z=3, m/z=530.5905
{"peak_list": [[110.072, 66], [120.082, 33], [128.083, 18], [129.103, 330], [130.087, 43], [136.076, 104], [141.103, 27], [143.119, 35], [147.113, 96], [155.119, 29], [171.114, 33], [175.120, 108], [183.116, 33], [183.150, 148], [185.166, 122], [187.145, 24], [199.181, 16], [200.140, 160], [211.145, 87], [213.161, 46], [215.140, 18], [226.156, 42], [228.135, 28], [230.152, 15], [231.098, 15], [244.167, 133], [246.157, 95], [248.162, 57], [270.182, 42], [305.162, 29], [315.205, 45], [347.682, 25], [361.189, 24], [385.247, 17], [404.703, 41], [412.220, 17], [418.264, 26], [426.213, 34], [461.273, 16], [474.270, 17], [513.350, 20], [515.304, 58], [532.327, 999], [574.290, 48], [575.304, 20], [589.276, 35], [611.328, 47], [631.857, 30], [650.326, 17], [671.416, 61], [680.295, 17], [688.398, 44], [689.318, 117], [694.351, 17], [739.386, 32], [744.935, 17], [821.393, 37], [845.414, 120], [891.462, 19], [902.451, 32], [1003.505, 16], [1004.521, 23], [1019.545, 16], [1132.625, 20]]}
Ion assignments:
- 175.12: y1 +R
- 246.16: y2 +A
- 361.19: y3 +D
- 474.27: y4 +I
- 611.33: y5 +H
- 739.39: y6 +Q
- 902.45: y7 +Y
- 1003.51: y8 +T
- 228.14: b2 +NI
- 200.14: a2
- 110.07: Imm-H
- 136.08: Imm-Y
Putative peptide: NIEETTYQHIDAR
Chance of being right: 99%
PTMs: none; Calculated mass: 1588.7481 Da; Mass error: +1.0 ppm; Explained intensity: 18%; Cleavages seen: 9 of 12; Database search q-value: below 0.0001; Observed mass: 1588.750 Da; Stretches of unproven order: N1-I2, E3-T5

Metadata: The digesting enzyme was trypsin. Fragmented by HCD.